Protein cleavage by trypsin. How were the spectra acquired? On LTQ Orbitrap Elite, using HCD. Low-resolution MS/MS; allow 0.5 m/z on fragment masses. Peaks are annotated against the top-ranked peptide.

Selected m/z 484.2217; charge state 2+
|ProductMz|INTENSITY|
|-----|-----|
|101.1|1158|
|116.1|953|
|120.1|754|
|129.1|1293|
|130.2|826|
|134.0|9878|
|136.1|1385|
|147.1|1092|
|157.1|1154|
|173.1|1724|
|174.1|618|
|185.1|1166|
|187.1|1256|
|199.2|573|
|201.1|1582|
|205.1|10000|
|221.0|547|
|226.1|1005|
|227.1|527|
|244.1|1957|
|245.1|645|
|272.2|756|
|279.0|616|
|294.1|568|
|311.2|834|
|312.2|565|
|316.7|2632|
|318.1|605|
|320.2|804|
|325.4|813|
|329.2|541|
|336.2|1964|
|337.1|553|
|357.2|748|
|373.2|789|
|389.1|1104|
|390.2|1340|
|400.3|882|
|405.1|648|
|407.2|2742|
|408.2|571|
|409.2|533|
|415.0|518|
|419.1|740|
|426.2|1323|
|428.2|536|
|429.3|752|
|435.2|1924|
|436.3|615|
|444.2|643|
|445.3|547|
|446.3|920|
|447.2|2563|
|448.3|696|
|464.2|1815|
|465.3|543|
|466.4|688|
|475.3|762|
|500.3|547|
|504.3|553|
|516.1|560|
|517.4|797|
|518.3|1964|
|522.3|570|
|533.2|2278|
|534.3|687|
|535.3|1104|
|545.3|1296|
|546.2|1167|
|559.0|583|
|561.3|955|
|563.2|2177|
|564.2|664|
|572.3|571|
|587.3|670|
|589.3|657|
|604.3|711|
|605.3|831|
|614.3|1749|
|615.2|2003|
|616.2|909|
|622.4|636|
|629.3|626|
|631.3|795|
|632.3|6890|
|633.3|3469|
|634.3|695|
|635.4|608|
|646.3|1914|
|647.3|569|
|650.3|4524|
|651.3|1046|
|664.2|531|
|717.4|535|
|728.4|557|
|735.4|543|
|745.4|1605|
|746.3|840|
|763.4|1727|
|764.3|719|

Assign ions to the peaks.
205.1: y2+, 134.0: y1+, 632.3: b6-H2O+, 650.3: b6+, 633.3: b6-H2O+ iso1, 407.2: b3+, 447.2: b4-NH3+, 563.2: b5+, 244.1: b2+, 464.2: b4+, 763.4: b7+, 745.4: b7-H2O+, 136.1: imm(Y), 390.2: b3-NH3+, 545.3: b5-H2O+, 101.1: a1+, 389.1: b3-H2O+, 535.3: a5+, 651.3: b6+ iso1, 226.1: b2-H2O+, 561.3: y6+, 116.1: y1-H2O+, 446.3: b4-H2O+, 764.3: b7+ iso1, 448.3: b4-NH3+ iso1, 564.2: b5+ iso1, 405.1: y4+, 318.1: y3+, 408.2: b3+ iso1, 504.3: y5+, 465.3: b4+ iso1

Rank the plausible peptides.
QDYGVSLAD, 0.99

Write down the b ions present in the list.
b2, b3, b4, b5, b6 and b7.

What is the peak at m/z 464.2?
At m/z 464.2: b4+, corresponding to the first 4 residues (QDYG), charge 1+.

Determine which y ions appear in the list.
y1, y2, y3, y4, y5 and y6.

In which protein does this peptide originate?
peptidylprolyl isomerase (Ccel_3089, B8I055, Ruminiclostridium cellulolyticum), residues 150 to 158.